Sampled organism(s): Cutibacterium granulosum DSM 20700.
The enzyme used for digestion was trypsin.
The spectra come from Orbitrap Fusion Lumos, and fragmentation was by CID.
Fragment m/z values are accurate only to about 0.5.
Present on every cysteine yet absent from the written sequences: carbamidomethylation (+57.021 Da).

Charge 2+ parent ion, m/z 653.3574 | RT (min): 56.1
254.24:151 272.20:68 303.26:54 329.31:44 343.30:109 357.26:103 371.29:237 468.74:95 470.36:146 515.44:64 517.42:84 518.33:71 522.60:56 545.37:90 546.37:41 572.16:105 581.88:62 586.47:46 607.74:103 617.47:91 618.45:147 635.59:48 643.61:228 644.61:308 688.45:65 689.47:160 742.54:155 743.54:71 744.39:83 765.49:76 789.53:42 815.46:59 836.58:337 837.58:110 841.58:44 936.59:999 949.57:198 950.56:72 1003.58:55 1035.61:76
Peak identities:
y8+ 836.58
p-H2O++ 644.61
y9+ 949.57
y7+ 689.47
y6+ 618.45
b5+ 470.36
y8+ iso1 837.58
b4+ 357.26
b6+ 617.47
y5+ 517.42
y9+ iso1 950.56
b7+ 688.45
b10+ 1003.58
y3+ 303.26
a4+ 329.31
b8+ 789.53
Top hit: ADAVIFATDVGVK
Confidence: confident, 99%
Modifications: none
Elemental formula: C59H96N14O19
Theoretical neutral mass: 1304.6976 Da
Mass error: +2.0 ppm
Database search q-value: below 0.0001
From protein: PTS lactose transporter subunit IIC (L860_08825, A0A9X5R0Q2)
Neutral mass: 1304.700 Da
Residues whose order the peaks leave open: A1-V4, D9-V10, G11-K13